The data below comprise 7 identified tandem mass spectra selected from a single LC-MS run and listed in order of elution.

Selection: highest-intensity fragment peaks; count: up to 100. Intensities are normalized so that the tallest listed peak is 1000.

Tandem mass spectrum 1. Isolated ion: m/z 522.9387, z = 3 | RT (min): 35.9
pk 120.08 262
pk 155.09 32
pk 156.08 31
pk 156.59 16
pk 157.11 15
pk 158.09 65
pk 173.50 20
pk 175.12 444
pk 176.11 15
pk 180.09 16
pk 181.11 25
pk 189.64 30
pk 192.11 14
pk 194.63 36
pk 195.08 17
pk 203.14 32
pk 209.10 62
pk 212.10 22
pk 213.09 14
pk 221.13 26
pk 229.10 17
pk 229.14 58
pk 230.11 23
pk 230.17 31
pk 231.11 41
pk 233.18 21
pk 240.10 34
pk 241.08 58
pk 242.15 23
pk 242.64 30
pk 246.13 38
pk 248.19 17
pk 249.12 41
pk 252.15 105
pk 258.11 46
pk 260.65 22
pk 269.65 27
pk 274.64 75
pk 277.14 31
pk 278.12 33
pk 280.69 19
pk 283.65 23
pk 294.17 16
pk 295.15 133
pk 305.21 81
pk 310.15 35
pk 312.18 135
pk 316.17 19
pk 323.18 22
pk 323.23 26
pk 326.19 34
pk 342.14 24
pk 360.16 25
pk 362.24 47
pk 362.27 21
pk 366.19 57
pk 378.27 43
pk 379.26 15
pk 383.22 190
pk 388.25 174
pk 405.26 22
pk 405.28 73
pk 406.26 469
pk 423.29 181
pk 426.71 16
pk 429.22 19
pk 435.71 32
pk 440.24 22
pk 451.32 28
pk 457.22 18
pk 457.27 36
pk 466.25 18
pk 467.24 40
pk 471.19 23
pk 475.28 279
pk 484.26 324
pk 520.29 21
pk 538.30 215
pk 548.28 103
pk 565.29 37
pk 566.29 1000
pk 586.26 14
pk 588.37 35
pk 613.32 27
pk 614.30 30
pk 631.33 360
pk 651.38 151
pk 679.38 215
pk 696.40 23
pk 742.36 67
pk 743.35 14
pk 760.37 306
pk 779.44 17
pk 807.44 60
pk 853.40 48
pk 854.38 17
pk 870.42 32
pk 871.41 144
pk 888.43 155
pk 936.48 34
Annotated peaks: [(566.29, "b2+"), (406.26, "b1+"), (175.12, "y1+"), (631.33, "y5+"), (484.26, "y4+"), (760.37, "y6+"), (120.08, "imm F"), (679.38, "b3+"), (538.30, "a2+"), (383.22, "y3+"), (888.43, "y7+"), (651.38, "a3+"), (871.41, "y7-NH3+"), (312.18, "y2+"), (295.15, "y2-NH3+"), (548.28, "b2-H2O+"), (305.21, "cleaved tag"), (742.36, "y6-H2O+"), (158.09, "y1-NH3+"), (209.10, "int. AH"), (807.44, "b4+"), (366.19, "y3-NH3+"), (258.11, "int. QE"), (378.27, "a1+"), (231.11, "int. FT-H2O"), (249.12, "int. FT"), (467.24, "y4-NH3+"), (310.15, "int. TAH"), (240.10, "int. QE-H2O"), (936.48, "b5+"), (435.71, "y7-H2O++"), (870.42, "y7-H2O+"), (242.64, "y4++"), (614.30, "y5-NH3+"), (613.32, "y5-H2O+"), (221.13, "int. FT-CO"), (181.11, "int. AH-CO"), (230.11, "int. QE-CO"), (242.15, "int. IQ"), (316.17, "y5++"), (466.25, "y4-H2O+"), (457.22, "int. FTAH"), (779.44, "a4+"), (294.17, "y2-H2O+"), (156.59, "y2++"), (157.11, "y1-H2O+"), (192.11, "y3++"), (743.35, "y6-NH3+")]
Proposed sequence: (+304.21)-TC(+57.02)IQEFTAHR
P(correct): 99%
Monoisotopic mass: 1565.7945 Da
Species: Rattus norvegicus

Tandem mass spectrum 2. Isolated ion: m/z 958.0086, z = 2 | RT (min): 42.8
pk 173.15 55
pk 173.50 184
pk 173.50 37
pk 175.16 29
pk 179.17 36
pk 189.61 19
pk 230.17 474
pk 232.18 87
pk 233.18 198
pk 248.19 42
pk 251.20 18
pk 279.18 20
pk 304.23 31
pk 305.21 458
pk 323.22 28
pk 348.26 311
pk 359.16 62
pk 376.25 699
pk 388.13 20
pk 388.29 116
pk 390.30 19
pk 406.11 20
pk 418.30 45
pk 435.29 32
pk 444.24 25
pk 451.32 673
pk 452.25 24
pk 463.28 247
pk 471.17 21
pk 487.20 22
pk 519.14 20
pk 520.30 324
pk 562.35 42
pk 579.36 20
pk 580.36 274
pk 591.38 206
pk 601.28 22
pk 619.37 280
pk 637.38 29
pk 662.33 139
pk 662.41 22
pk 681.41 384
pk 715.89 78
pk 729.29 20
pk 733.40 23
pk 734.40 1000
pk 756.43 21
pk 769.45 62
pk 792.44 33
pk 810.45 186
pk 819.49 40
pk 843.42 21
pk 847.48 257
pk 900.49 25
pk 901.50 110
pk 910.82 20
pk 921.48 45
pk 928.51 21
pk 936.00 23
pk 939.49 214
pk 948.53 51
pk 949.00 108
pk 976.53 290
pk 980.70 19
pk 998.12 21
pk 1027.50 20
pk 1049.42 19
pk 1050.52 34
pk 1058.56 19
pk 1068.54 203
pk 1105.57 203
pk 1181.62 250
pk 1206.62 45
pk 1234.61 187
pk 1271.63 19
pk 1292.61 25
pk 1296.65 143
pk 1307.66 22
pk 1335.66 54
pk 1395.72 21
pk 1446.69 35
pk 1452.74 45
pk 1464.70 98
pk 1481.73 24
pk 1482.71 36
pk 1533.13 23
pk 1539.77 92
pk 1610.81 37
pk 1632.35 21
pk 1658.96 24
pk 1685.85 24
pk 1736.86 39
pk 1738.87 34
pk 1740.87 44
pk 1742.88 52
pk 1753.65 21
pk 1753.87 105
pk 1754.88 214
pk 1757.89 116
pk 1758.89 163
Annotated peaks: [(734.40, "b5+"), (376.25, "b1+"), (451.32, "y1+"), (305.21, "cleaved tag"), (681.41, "y3+"), (520.30, "b3+"), (348.26, "a1+"), (976.53, "b7+"), (619.37, "b4+"), (580.36, "y2+"), (847.48, "b6+"), (1181.62, "y7+"), (463.28, "b2+"), (939.49, "y5+"), (591.38, "a4+"), (1105.57, "b8+"), (1068.54, "y6+"), (1234.61, "b9+"), (810.45, "y4+"), (1296.65, "y8+"), (949.00, "precursor-H2O++"), (1464.70, "b11+"), (1539.77, "y11+"), (359.16, "int. SGVD"), (1335.66, "b10+"), (948.53, "a7+"), (1206.62, "a9+"), (1452.74, "y10+"), (921.48, "y5-H2O+"), (562.35, "y2-H2O+"), (819.49, "a6+"), (1446.69, "b11-H2O+"), (1050.52, "y6-H2O+"), (792.44, "y4-H2O+"), (435.29, "a2+"), (487.20, "int. DIEE"), (1307.66, "a10+"), (1395.72, "y9+"), (388.13, "int. EEE")]
Proposed sequence: (+304.21)-ASGVDIEEETEK(+304.21)
P(correct): 99%
Monoisotopic mass: 1914.0079 Da

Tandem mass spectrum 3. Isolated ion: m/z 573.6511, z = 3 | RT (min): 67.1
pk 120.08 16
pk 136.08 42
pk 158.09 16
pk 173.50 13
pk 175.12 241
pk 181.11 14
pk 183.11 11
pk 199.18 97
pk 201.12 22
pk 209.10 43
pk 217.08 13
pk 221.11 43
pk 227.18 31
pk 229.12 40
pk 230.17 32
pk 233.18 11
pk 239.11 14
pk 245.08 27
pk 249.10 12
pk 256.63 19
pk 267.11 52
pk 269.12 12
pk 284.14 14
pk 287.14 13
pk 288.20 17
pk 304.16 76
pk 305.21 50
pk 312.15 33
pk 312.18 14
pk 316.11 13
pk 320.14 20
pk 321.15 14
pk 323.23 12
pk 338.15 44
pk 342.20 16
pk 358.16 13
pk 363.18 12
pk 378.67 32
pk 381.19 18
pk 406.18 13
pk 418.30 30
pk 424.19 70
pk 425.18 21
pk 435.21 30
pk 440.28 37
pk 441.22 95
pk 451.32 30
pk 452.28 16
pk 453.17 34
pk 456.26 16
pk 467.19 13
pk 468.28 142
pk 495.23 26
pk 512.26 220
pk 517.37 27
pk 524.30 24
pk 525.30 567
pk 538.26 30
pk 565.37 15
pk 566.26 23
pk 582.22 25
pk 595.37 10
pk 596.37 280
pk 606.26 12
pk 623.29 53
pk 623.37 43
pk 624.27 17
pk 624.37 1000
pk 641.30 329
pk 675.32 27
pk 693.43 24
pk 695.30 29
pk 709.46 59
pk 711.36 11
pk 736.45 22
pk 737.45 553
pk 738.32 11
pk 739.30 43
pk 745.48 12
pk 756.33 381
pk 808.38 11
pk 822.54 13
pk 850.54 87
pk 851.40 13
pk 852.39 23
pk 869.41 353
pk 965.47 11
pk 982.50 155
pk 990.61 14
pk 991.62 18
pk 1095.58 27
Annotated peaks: [(624.37, "b3+"), (525.30, "b2+"), (737.45, "b4+"), (756.33, "y6+"), (869.41, "y7+"), (641.30, "y5+"), (596.37, "a3+"), (175.12, "y1+"), (512.26, "y4+"), (982.50, "y8+"), (468.28, "b1+"), (199.18, "int. II-CO"), (441.22, "y3+"), (850.54, "b5+"), (304.16, "y2+"), (424.19, "y3-NH3+"), (709.46, "a4+"), (623.29, "y5-H2O+"), (267.11, "int. HE"), (305.21, "cleaved tag"), (338.15, "int. EAH"), (221.11, "y3++"), (739.30, "y6-NH3+"), (209.10, "int. AH"), (136.08, "imm Y"), (229.12, "int. LD"), (440.28, "a1+"), (453.17, "int. DEAH"), (312.15, "y5-H2O++"), (378.67, "y6++"), (227.18, "int. II"), (435.21, "y7++"), (1095.58, "y9+"), (245.08, "int. DE"), (495.23, "y4-NH3+"), (852.39, "y7-NH3+"), (201.12, "int. LD-CO"), (320.14, "int. EAH-H2O"), (256.63, "y4++"), (624.27, "y5-NH3+"), (342.20, "int. ILD"), (158.09, "y1-NH3+"), (181.11, "int. AH-CO"), (321.15, "y5++"), (239.11, "int. HE-CO"), (287.14, "y2-NH3+"), (467.19, "int. EAHE"), (851.40, "y7-H2O+"), (217.08, "int. DE-CO"), (358.16, "int. LDE"), (822.54, "a5+"), (316.11, "int. DEA"), (249.10, "int. HE-H2O"), (965.47, "y8-NH3+"), (738.32, "y6-H2O+")]
Proposed sequence: (+304.21)-YGVIILDEAHER
P(correct): 99%
Monoisotopic mass: 1717.9324 Da
Species: Rattus norvegicus

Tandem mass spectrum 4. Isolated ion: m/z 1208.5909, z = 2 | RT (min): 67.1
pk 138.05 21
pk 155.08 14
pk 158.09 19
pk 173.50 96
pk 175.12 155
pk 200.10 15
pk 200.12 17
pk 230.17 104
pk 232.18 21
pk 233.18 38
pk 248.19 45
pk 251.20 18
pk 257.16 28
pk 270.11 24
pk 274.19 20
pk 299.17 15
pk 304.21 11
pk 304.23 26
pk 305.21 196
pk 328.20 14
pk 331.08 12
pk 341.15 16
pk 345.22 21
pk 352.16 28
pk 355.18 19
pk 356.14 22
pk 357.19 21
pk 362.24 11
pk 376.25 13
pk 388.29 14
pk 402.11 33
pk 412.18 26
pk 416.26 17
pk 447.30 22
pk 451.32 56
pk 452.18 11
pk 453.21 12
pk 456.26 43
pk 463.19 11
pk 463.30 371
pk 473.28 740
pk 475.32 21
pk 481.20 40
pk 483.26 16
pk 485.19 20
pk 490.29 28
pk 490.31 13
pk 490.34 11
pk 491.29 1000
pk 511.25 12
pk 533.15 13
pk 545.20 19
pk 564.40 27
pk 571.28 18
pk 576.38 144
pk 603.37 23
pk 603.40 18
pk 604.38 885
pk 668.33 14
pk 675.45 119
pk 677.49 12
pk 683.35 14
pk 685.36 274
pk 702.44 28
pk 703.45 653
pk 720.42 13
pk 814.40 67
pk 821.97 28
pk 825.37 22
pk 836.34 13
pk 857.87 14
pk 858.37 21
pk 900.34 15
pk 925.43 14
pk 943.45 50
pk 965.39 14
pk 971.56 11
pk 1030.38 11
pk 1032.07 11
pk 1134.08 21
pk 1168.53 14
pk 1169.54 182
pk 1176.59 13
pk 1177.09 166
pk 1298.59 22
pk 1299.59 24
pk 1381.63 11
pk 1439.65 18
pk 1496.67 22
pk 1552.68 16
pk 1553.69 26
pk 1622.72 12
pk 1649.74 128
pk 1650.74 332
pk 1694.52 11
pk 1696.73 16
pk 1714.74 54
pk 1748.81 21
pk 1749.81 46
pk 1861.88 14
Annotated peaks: [(491.29, "b1+"), (604.38, "b2+"), (473.28, "y5+"), (703.45, "b3+"), (463.30, "a1+"), (685.36, "y7+"), (305.21, "cleaved tag"), (1169.54, "y11+"), (175.12, "y1+"), (576.38, "a2+"), (1649.74, "y17-CH4SO+"), (675.45, "a3+"), (814.40, "y8+"), (943.45, "y9+"), (456.26, "y5-NH3+"), (257.16, "y2-NH3+"), (1553.69, "y16-CH4SO+ isotope"), (412.18, "int. PDGAA"), (1299.59, "y12+ isotope"), (270.11, "int. PDG"), (1298.59, "y12+"), (356.14, "int. EPE"), (1748.81, "y18-CH4SO+"), (345.22, "y3+"), (274.19, "y2+"), (485.19, "int. EPEE"), (545.20, "int. PGGGM(+15.99)E"), (158.09, "y1-NH3+"), (571.28, "y6-NH3+"), (416.26, "y4+"), (1552.68, "y16-CH4SO+"), (341.15, "int. PDGA"), (200.10, "int. GAA"), (299.17, "int. GAAV"), (155.08, "int. PG"), (925.43, "y9-H2O+"), (328.20, "y3-NH3+"), (668.33, "y7-NH3+"), (1861.88, "y19-CH4SO+"), (1176.59, "precursor-CH4SO++"), (511.25, "int. PDGAAV"), (971.56, "b7+")]
Proposed sequence: (+304.21)-WIVPGGGM(+15.99)EPEEEPDGAAVR
P(correct): 99%
Monoisotopic mass: 2415.1701 Da
Species: Rattus norvegicus

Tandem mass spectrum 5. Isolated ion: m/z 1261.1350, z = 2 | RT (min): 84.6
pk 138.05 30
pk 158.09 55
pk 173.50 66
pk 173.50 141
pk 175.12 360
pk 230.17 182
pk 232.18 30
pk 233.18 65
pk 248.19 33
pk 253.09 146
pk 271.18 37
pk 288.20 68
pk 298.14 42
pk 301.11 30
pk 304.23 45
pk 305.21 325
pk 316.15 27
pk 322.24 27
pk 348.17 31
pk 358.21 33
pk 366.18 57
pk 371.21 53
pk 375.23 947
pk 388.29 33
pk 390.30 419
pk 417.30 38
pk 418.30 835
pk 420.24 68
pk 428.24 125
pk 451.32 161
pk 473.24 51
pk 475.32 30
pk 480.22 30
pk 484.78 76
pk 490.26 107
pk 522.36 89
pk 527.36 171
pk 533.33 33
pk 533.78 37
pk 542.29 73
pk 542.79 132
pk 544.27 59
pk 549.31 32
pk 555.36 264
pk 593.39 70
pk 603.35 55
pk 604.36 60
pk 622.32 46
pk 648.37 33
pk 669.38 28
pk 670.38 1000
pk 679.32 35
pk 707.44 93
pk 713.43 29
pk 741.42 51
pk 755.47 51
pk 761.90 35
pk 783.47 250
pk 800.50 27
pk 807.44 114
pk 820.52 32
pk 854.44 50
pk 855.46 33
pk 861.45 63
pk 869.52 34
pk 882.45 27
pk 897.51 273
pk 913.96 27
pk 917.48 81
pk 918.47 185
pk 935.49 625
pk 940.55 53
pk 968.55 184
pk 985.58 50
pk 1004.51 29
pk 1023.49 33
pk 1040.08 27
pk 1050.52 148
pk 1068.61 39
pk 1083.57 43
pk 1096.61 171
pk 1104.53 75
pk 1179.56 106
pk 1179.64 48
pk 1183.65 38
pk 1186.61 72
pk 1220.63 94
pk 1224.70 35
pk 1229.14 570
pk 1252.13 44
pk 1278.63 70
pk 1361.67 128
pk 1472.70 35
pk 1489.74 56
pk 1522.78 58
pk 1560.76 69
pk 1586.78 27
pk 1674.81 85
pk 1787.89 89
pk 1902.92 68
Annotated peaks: [(670.38, "b3+"), (375.23, "y3+"), (418.30, "b1+"), (935.49, "y8+"), (1229.14, "precursor-CH4SO++"), (390.30, "a1+"), (175.12, "y1+"), (305.21, "cleaved tag"), (897.51, "b5+"), (555.36, "b2+"), (783.47, "b4+"), (918.47, "y8-NH3+"), (968.55, "b6+"), (527.36, "a2+"), (1096.61, "b7+"), (1050.52, "y9+"), (253.09, "int. HD"), (1361.67, "y12-CH4SO+"), (807.44, "y7+"), (490.26, "y4+"), (1179.56, "y10+"), (1787.89, "y16-CH4SO+"), (1674.81, "y15-CH4SO+"), (917.48, "y8-H2O+"), (1278.63, "y11+"), (1560.76, "y14-CH4SO+"), (1902.92, "y17-CH4SO+"), (288.20, "y2+"), (1522.78, "b11-CH4SO+"), (366.18, "int. HDI"), (1489.74, "y13-CH4SO+"), (158.09, "y1-NH3+"), (603.35, "y5+"), (940.55, "a6+"), (473.24, "y4-NH3+"), (755.47, "a4+"), (1179.64, "b8-CH4SO+"), (1252.13, "precursor-H2O++"), (298.14, "int. LDS-H2O"), (1068.61, "a7+"), (271.18, "y2-NH3+"), (869.52, "a5+"), (358.21, "y3-NH3+"), (480.22, "int. HDIN"), (301.11, "int. DQG"), (1586.78, "b11+"), (316.15, "int. LDS")]
Proposed sequence: (+304.21)-LHDINAQM(+15.99)VEDQGFLDSLR
P(correct): 99%
Monoisotopic mass: 2520.2603 Da
Species: Rattus norvegicus

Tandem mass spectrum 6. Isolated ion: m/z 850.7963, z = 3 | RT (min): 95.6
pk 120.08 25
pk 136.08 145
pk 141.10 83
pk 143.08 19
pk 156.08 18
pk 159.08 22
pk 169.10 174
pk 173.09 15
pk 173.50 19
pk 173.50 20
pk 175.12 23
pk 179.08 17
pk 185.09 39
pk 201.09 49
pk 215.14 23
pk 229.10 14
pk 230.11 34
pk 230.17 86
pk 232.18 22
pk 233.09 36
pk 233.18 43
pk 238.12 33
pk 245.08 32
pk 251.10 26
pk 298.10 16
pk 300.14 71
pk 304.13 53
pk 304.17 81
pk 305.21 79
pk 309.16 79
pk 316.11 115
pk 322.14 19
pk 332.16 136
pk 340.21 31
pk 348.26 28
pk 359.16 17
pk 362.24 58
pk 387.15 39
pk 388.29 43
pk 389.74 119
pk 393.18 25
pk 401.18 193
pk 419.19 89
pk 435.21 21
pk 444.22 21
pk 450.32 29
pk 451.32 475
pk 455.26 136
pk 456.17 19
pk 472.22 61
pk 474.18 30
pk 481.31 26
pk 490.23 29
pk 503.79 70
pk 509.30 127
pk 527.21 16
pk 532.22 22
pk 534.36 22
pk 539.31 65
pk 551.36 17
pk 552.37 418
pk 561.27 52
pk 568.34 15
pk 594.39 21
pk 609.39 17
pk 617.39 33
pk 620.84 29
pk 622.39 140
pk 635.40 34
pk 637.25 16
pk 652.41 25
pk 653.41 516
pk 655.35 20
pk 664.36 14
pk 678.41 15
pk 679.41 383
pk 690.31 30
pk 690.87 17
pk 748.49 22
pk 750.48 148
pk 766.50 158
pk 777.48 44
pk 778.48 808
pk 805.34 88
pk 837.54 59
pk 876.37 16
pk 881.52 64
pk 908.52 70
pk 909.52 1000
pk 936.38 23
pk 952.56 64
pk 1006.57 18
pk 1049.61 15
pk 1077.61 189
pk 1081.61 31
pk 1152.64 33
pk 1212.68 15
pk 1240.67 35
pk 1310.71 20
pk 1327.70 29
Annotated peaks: [(909.52, "b6+"), (778.48, "b5+"), (653.41, "y3+"), (451.32, "y1+"), (552.37, "y2+"), (679.41, "b4+"), (1077.61, "b8+"), (169.10, "int. PA"), (766.50, "y4+"), (750.48, "a5+"), (136.08, "imm Y"), (622.39, "b3+"), (332.16, "int. PAY"), (509.30, "b2+"), (316.11, "int. AED"), (419.19, "int. PAYS"), (141.10, "int. PA-CO"), (305.21, "cleaved tag"), (300.14, "int. MPA"), (952.56, "y6+"), (881.52, "a6+"), (837.54, "y5+"), (362.24, "b1+"), (304.13, "int. AYS-H2O"), (561.27, "int. PAYSAA"), (201.09, "int. AE"), (387.15, "int. AAED"), (233.09, "int. YS-H2O"), (1240.67, "b9+"), (635.40, "y3-H2O+"), (230.11, "int. SAA"), (1152.64, "y8+"), (245.08, "int. ED"), (1081.61, "y7+"), (1327.70, "b10+"), (490.23, "int. PAYSA"), (481.31, "a2+"), (251.10, "int. YS"), (120.08, "imm F"), (393.18, "int. AYSA"), (215.14, "int. LT"), (748.49, "y4-H2O+"), (534.36, "y2-H2O+"), (159.08, "int. SA"), (594.39, "a3+"), (1310.71, "y10+"), (322.14, "int. AYS"), (143.08, "int. AA"), (1006.57, "b7+"), (359.16, "int. SAAE"), (298.10, "int. AED-H2O"), (1049.61, "a8+"), (1212.68, "a9+"), (173.09, "int. AE-CO"), (229.10, "int. MP")]
Proposed sequence: (+304.21)-GFLGVMPAYSAAEDALTTK(+304.21)
P(correct): 99%
Monoisotopic mass: 2549.3697 Da
Species: Rattus norvegicus

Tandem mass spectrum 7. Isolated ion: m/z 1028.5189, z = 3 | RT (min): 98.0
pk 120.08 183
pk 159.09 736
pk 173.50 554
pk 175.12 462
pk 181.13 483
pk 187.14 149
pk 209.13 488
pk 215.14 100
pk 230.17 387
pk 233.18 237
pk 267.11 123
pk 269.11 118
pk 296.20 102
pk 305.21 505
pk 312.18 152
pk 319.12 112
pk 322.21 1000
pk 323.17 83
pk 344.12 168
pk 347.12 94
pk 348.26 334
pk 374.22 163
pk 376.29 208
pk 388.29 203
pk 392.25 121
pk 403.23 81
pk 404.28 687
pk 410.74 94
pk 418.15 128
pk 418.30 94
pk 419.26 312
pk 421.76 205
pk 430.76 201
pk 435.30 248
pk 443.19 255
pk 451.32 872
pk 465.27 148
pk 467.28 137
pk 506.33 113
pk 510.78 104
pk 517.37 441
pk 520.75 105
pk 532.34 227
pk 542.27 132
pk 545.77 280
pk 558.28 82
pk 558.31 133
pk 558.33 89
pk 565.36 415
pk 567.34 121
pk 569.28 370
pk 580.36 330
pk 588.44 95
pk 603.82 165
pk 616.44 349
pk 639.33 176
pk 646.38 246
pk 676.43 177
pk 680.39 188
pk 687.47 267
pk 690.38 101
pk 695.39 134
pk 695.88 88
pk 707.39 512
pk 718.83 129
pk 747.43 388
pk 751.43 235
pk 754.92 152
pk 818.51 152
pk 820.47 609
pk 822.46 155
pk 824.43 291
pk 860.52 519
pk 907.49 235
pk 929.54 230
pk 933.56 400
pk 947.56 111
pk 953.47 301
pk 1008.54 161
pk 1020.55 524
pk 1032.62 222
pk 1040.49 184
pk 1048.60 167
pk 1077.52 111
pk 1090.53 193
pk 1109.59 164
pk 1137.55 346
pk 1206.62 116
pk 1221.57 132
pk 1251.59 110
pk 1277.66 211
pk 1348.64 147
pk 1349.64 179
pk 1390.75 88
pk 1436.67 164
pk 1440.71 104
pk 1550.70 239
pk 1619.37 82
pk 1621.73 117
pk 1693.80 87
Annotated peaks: [(451.32, "y1+"), (159.09, "imm W"), (1020.55, "b6+"), (860.52, "b5+"), (305.21, "cleaved tag"), (747.43, "b4+"), (580.36, "y2+"), (419.26, "b1+"), (953.47, "y5+"), (824.43, "y4+"), (545.77, "y6++"), (646.38, "b3+"), (532.34, "b2+"), (1277.66, "b8+"), (1090.53, "y6+"), (1349.64, "y9+"), (1436.67, "y10+"), (695.39, "y3+"), (1221.57, "y7+"), (718.83, "y10++"), (418.15, "int. C(+57.02)WA"), (1206.62, "b7+"), (1390.75, "b9+"), (1693.80, "y13+")]
Proposed sequence: (+304.21)-NLNTLC(+57.02)WAIGSISGAMHEEDEK(+304.21)
P(correct): 99%
Monoisotopic mass: 3082.5349 Da

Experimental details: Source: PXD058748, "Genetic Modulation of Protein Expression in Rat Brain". The sample under study is from Rattus norvegicus. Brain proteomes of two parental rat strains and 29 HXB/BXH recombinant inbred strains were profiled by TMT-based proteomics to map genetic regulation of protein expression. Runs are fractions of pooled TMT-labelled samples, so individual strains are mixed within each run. Cleavage enzyme: trypsin. The spectra come from Orbitrap Fusion, and fragmentation was by HCD.